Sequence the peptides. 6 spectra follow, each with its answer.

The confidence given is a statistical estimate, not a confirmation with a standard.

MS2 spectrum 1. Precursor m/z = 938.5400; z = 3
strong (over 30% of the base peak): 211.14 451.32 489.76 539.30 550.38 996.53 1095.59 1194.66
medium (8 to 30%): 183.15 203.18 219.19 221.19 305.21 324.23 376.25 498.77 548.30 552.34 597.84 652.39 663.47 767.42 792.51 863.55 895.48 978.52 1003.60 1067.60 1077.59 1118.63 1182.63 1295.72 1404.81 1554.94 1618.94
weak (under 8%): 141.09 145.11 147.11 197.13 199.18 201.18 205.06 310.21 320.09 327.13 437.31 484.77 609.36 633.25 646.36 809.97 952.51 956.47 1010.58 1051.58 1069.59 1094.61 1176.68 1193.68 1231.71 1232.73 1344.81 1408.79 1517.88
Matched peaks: 451.32 y1; 550.38 y2; 663.47 y3; 792.51 y4; 863.55 y5; 1010.58 y6; 1067.60 y7; 1182.63 y8; 1295.72 y9; 1408.79 y10; 1618.94 y12; 809.97 y12 2+; 376.25 b1; 652.39 b3; 767.42 b4; 895.48 b5; 996.53 b6; 1095.59 b7; 1194.66 b8; 1404.81 b10; 1517.88 b11; 1003.60 y7-CH4SO; 1118.63 y8-CH4SO; 1231.71 y9-CH4SO; 1344.81 y10-CH4SO; 1554.94 y12-CH4SO; 978.52 b6-H2O; 1077.59 b7-H2O; 183.15 int PI-CO; 197.13 int VP; 205.06 int GM(+15.99); 211.14 int PI; 310.21 int VPI; 320.09 int DGM(+15.99); 324.23 int PIL; 552.34 int PILLD; 305.21 tag ion
Likeliest peptide: (+304.21)-AYLDQTVVPILLDGM(+15.99)AELVK(+304.21) at M+1 (99%)
Molecular formula: C114[13C]14H214N28[15N]2O37S | Species: Phaeodactylum tricornutum | Measured neutral mass: 2812.598 Da (M+1 peak)

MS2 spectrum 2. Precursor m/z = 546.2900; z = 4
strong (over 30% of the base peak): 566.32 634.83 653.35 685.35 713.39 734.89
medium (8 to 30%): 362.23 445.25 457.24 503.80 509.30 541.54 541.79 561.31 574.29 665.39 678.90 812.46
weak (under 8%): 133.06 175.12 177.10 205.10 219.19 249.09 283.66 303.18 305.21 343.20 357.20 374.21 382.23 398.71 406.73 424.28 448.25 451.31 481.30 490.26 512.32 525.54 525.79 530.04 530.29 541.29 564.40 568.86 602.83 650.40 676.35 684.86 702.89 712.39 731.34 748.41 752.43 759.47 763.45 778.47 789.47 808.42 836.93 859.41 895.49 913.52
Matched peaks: 175.12 y1; 303.18 y2; 374.21 y3; 445.25 y4; 574.29 y5; 503.80 y6 2+; 561.31 y7 2+; 634.83 y8 2+; 685.35 y9 2+; 457.24 y9 3+; 734.89 y10 2+; 490.26 y10 3+; 808.42 y11 2+; 836.93 y12 2+; 362.23 b1; 509.30 b2; 566.32 b3; 713.39 b4; 812.46 b5; 913.52 b6; 602.83 y8-CH4SO 2+; 653.35 y9-CH4SO 2+; 676.35 y9-H2O 2+; 702.89 y10-CH4SO 2+; 895.49 b6-H2O; 481.30 a2; 530.04 p-CH4SO 4+; 541.54 p-H2O 4+; 541.79 p-NH3 4+; 177.10 int FG-CO; 205.10 int FG; 249.09 int TM(+15.99); 530.29 p-CH4SO 4+ iso1
Likeliest peptide: (+304.21)-GFGFVTM(+15.99)DK(+304.21)EAAQR at M+1 (99%)
Molecular formula: C82[13C]14H153N25[15N]2O28S | Species: Phaeodactylum tricornutum | Measured neutral mass: 2181.131 Da (M+1 peak)

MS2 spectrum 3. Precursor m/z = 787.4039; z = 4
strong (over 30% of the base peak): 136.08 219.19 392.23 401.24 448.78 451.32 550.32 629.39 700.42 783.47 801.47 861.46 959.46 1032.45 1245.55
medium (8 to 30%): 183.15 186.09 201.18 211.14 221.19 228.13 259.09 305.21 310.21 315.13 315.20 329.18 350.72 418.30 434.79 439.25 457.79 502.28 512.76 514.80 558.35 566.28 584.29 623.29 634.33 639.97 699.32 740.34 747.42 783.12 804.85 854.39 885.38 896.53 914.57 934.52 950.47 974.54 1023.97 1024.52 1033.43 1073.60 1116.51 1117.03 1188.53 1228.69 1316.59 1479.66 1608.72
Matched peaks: 584.29 y5; 699.32 y6; 885.38 y8; 1032.45 y9; 1188.53 y11; 1245.55 y12; 623.29 y12 2+; 1316.59 y13; 1479.66 y14; 740.34 y14 2+; 1608.72 y15; 804.85 y15 2+; 854.39 y16 2+; 959.46 y18 2+; 639.97 y18 3+; 1023.97 y19 2+; 1116.51 y21 2+; 558.35 b3; 629.39 b4; 700.42 b5; 801.47 b6; 914.57 b7; 1228.69 b10; 566.28 y5-H2O; 950.47 y18-H2O 2+; 783.47 b6-H2O; 896.53 b7-H2O; 183.15 int PI-CO; 186.09 int NA; 211.14 int PI; 228.13 int IN; 310.21 int PIV; 315.13 int NAE; 439.25 int EPIV; 136.08 immonium Y
Likeliest peptide: (+304.21)-GPVAATINAEPIVEYAGGVFGEDGHSQR at M+1 (99%)
Molecular formula: C131[13C]7H213N38[15N]O45 | Species: Phaeodactylum tricornutum | Measured neutral mass: 3145.586 Da (M+1 peak)

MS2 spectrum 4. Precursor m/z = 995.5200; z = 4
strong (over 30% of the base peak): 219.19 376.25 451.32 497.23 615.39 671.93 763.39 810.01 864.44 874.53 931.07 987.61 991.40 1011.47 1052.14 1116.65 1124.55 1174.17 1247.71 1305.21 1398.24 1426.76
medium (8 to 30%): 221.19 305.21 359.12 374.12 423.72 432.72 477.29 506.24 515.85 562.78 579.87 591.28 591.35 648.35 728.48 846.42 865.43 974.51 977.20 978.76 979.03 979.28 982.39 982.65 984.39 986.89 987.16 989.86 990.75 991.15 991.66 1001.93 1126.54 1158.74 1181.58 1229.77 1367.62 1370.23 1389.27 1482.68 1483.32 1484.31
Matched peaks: 451.32 y1; 515.85 y3 2+; 1158.74 y4; 579.87 y4 2+; 1229.77 y5; 615.39 y5 2+; 671.93 y6 2+; 728.48 y7 2+; 810.01 y8 2+; 874.53 y9 2+; 931.07 y10 2+; 987.61 y11 2+; 1052.14 y12 2+; 1116.65 y13 2+; 1174.17 y14 2+; 1247.71 y15 2+; 1305.21 y16 2+; 1398.24 y18 2+; 1426.76 y19 2+; 1483.32 y20 2+; 376.25 b1; 477.29 b2; 648.35 b4; 763.39 b5; 864.44 b6; 1011.47 b7; 1124.55 b8; 1181.58 b9; 1367.62 b11; 1482.68 b12; 1389.27 y18-H2O 2+; 846.42 b6-H2O; 359.12 int GGED; 374.12 int DEE; 305.21 tag ion
Likeliest peptide: (+304.21)-ATNGDTM(+15.99)LGGEDFDEELLEYLLAQFK(+304.21)K(+304.21) at M+3 (99%)
Molecular formula: C156[13C]21H279N40[15N]3O57S | Species: Phaeodactylum tricornutum | Measured neutral mass: 3978.051 Da (M+3 peak)

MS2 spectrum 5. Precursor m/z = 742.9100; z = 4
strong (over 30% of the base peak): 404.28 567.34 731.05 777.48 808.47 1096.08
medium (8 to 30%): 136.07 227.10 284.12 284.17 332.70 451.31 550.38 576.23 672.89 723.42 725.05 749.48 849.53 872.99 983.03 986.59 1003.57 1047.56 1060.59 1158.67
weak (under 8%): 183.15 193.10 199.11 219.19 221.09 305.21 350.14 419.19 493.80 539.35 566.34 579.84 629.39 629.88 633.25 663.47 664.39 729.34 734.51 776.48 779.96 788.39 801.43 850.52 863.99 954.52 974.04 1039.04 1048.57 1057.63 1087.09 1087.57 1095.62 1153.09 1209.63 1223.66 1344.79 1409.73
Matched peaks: 451.31 y1; 550.38 y2; 663.47 y3; 734.51 y4; 849.53 y5; 986.59 y6; 493.80 y6 2+; 1057.63 y7; 1158.67 y8; 579.84 y8 2+; 629.39 y9 2+; 1344.79 y10; 672.89 y10 2+; 723.42 y11 2+; 779.96 y12 2+; 808.47 y13 2+; 872.99 y14 2+; 954.52 y15 2+; 983.03 y16 2+; 1047.56 y17 2+; 1096.08 y18 2+; 731.05 y18 3+; 404.28 b1; 567.34 b2; 664.39 b3; 777.48 b4; 1003.57 b6; 1060.59 b7; 1223.66 b8; 1409.73 b10; 1153.09 b19 2+; 1209.63 b20 2+; 863.99 y14-H2O 2+; 974.04 y16-H2O 2+; 1039.04 y17-NH3 2+; 1087.57 y18-NH3 2+; 539.35 a2; 749.48 a4; 193.10 int GY-CO; 199.11 int PE-CO; 221.09 int GY; 227.10 int PE; 284.12 int PEG; 350.14 int EGY; 576.23 int PEGYE; 633.25 int PEGYEG; 136.07 immonium Y
Likeliest peptide: (+304.21)-VYPLPEGYEGLTSVTAHDALVK(+304.21) at M+1 (99%)
Molecular formula: C122[13C]14H215N31[15N]2O40 | Species: Phaeodactylum tricornutum | Measured neutral mass: 2967.611 Da (M+1 peak)

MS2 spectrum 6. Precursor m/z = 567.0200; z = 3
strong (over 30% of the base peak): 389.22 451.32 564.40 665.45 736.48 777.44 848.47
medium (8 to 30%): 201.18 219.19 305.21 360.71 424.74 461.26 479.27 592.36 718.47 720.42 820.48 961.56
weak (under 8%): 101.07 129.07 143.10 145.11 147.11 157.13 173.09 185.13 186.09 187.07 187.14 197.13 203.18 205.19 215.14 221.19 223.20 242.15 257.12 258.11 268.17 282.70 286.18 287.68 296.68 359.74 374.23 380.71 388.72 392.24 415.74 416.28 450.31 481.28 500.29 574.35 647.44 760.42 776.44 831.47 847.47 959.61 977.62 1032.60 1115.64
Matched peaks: 451.32 y1; 564.40 y2; 282.70 y2 2+; 665.45 y3; 736.48 y4; 977.62 y7; 392.24 b1; 479.27 b2; 592.36 b3; 720.42 b4; 777.44 b5; 848.47 b6; 961.56 b7; 1032.60 b8; 647.44 y3-H2O; 718.47 y4-H2O; 359.74 y4-H2O 2+; 416.28 y5-H2O 2+; 959.61 y7-H2O; 461.26 b2-H2O; 574.35 b3-H2O; 760.42 b5-NH3; 1115.64 b9-H2O; 820.48 a6; 129.07 int GA; 157.13 int AI-CO; 173.09 int AT; 185.13 int AI; 186.09 int QG; 187.14 int TL-CO; 197.13 int TL-H2O; 215.14 int TL; 242.15 int LQ; 257.12 int QGA; 268.17 int IAT-H2O; 286.18 int IAT; 101.07 immonium Q; 305.21 tag ion
Likeliest peptide: (+304.21)-SSLQGAIATLK(+304.21) at M+2 (99%)
Molecular formula: C61[13C]14H133N19[15N]2O22 | Species: Phaeodactylum tricornutum | Measured neutral mass: 1698.038 Da (M+2 peak)

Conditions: Source organism: Phaeodactylum tricornutum. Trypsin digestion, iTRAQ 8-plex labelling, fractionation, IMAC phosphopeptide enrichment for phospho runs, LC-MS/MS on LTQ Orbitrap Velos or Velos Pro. The peptides result from digestion with trypsin. Mass spectrometer: LTQ Orbitrap Velos.